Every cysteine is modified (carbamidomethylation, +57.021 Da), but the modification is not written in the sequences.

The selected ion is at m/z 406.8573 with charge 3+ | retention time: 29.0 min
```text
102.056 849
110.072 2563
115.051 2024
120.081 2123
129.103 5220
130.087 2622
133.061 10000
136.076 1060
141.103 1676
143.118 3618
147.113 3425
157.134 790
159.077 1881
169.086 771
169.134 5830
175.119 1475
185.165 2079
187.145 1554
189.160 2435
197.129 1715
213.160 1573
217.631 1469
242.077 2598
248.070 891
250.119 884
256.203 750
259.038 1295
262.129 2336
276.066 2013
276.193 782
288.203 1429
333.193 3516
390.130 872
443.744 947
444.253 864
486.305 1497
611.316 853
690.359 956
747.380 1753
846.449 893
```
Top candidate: DCPVGK(gg)DWK - 0.99
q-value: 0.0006
Protein match: Nonsense-mediated mRNA decay factor SMG8 (SMG8, Q8ND04)
Neutral mass: 1217.550 Da
Explained peaks: 129.10 y1-H2O; 333.19 y2; 147.11 y1; 130.09 y1-NH3; 276.07 b2; 747.38 y5; 690.36 y4; 846.45 y6; 248.07 a2

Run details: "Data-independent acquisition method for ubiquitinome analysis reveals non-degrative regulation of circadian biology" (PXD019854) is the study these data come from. Sample source (organism): Homo sapiens. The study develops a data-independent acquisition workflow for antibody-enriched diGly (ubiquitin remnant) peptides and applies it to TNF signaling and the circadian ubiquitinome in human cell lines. Sample conditions: strain: U2OS; material: cells; treatment: MG132 (proteasome inhibitor); dose: 10 µM; time: 4 h; medium: DMEM with 10% fetal bovine serum; extract: diGly (K-ε-GG) antibody enrichment; fraction: pool P1. The peptides come from proteins digested with trypsin. These are HCD spectra acquired on Q Exactive.